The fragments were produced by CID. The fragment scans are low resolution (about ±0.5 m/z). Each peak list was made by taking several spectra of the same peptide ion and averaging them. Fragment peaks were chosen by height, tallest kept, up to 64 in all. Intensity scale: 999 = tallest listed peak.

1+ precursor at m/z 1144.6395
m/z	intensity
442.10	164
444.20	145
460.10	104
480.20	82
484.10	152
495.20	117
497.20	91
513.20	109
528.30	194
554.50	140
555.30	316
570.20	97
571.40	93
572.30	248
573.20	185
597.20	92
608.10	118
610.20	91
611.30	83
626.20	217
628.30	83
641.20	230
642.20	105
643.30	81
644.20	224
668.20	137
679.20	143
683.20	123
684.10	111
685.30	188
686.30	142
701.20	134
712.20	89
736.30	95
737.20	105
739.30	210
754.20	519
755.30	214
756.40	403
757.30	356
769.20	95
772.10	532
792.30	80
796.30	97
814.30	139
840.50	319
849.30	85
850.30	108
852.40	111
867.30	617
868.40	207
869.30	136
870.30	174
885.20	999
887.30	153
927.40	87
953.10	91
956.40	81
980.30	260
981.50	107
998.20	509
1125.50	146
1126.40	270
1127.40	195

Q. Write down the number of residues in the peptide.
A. Residues: 11.

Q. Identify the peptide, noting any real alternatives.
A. MGAEAIQALLK [95%]

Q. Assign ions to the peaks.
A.
  885.20 b9 or y8
  867.30 b9-H2O
  772.10 b8
  754.20 b8-H2O
  998.20 b10
  756.40 y7
  555.30 b6-H2O or y5-NH3
  1126.40 precursor-H2O
  980.30 b10-H2O
  572.30 y5
  755.30 b8-H2O isotope
  868.40 b9-H2O isotope
  685.30 y6
  442.10 b5-H2O
  444.20 y4
  701.20 b7
  683.20 b7-H2O
  460.10 b5
  956.40 y9

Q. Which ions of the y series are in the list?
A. y4, y5, y6, y7 and y9.

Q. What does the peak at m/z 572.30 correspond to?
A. The signal at m/z 572.30 corresponds to y5, namely the last 5 residues (QALLK), charge 1+.

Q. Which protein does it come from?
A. DNA-directed RNA polymerase subunit beta' (rpoC, P0A8T7), residues 180 to 190.

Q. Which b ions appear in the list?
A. b5, b7, b8 and b10.